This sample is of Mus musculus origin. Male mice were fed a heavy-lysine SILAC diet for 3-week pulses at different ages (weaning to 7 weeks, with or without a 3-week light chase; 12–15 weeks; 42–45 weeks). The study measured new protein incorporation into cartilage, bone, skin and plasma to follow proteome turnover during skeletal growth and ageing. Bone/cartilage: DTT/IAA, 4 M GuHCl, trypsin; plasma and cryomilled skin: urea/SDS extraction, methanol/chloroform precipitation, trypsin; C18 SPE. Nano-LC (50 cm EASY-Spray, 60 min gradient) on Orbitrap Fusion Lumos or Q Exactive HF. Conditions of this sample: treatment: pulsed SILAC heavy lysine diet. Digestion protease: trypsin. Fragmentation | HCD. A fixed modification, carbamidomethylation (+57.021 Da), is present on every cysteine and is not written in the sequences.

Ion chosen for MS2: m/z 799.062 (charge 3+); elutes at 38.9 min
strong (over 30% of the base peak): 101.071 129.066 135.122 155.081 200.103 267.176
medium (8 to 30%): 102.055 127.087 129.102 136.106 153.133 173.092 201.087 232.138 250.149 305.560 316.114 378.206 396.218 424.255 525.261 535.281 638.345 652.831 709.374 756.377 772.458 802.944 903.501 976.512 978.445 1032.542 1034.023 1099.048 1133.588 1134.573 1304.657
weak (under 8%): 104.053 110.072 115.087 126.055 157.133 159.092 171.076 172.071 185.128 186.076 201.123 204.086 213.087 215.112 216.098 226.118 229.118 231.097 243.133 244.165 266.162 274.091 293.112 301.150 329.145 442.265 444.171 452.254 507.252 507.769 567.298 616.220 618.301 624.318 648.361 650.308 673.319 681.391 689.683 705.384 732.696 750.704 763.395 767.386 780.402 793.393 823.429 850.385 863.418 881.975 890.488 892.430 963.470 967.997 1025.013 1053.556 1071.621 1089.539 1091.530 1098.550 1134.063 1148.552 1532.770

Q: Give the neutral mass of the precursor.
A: Mass (neutral) 2394.164 Da, computed as (m/z − 1.00728) × 3.

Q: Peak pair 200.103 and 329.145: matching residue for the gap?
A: The spacing of 129.042 matches glutamate (E), whose residue mass is 129.043.

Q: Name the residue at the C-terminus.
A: That is lysine (K).

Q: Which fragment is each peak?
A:
y1 +K[+6.0201] 153.133
y2 +N 267.176
y3 +E 396.218
y4 +E 525.261
y5 +L 638.345
y6 +K[+6.0201] 772.458
y7 +M 903.501
y7++ 452.254
y8 +E 1032.542
y9 +T 1133.588
y9++ 567.298
y10++ +N 624.318
y11 +G 1304.657
y11++ 652.831
y12++ +I 709.374
y13 +D 1532.770
y14++ +L 823.429
y15++ +K[+6.0201] 890.488
y17++ +GD 976.512
y18++ +D 1034.023
y19++ +E 1098.550
y19+++ 732.696
y20++ +A 1134.063
y20+++ 756.377
b2 +GA 129.066
b3 +A 200.103
b4 +E 329.145
b5 +D 444.171
b7 +GD 616.220
b9 +K[+6.0201]L 863.418
b10 +D 978.445
b11 +I 1091.530
b12 +G 1148.552
y1-H2O 135.122
y1-NH3 136.106
y2-NH3 250.149
y3-H2O 378.206
y4-H2O 507.252
y8-H2O++ 507.769
y15-NH3++ 881.975
y17-NH3++ 967.997
y18-H2O++ 1025.013
y19-H2O++ 1089.539
b14-H2O++ 673.319
a2 101.071
a4 301.150
prec-NH3+++ 793.393
int GN 172.071
int AE-CO 173.092
int AE 201.087
int LD-CO 201.123
int TE-H2O 213.087
int NT 216.098
int LD 229.118
int TE 231.097
int LE 243.133
int MK[+6.0201] 266.162
int AED 316.114
immonium E 102.055
immonium M 104.053
y19++ isotope 1099.048
y20++ isotope 1134.573

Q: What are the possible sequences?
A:
1. GAAEDGDK[+6.0201]LDIGNTEMK[+6.0201]LEENK[+6.0201] 99%